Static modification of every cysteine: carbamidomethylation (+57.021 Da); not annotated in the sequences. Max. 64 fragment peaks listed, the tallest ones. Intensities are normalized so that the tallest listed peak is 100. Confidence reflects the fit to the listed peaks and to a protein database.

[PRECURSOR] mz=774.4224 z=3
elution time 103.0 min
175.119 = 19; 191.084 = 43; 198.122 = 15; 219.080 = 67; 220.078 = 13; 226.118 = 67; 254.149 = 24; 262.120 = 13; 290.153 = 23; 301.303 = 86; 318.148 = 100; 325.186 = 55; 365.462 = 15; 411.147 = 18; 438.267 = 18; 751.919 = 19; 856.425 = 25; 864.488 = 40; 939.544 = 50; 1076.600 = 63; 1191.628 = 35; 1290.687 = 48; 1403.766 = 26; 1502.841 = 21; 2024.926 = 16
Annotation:
m/z 175.119: y1
m/z 191.084: a2
m/z 198.122: int PQ-CO
m/z 219.080: b2
m/z 226.118: int PQ
m/z 254.149: b3-CH4SO
m/z 290.153: a3
m/z 318.148: b3
m/z 325.186: int PQV
m/z 438.267: int PQVI
m/z 751.919: y12++
m/z 864.488: y14++
m/z 939.544: y7
m/z 1076.600: y8
m/z 1191.628: y9
m/z 1290.687: y10
m/z 1403.766: y11
m/z 1502.841: y12
Top candidate: M(ox)AVLYPQVIVDHPFFFLIR (high)
Calculated monoisotopic mass: 2320.2442 Da | Error: +0.5 ppm | Intensity explained: 80% | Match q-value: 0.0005 | Neutral mass: 2320.245 Da

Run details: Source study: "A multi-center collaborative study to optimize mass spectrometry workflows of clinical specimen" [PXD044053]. The sample derives from Homo sapiens. Digest: trypsin. The fragments were produced by HCD.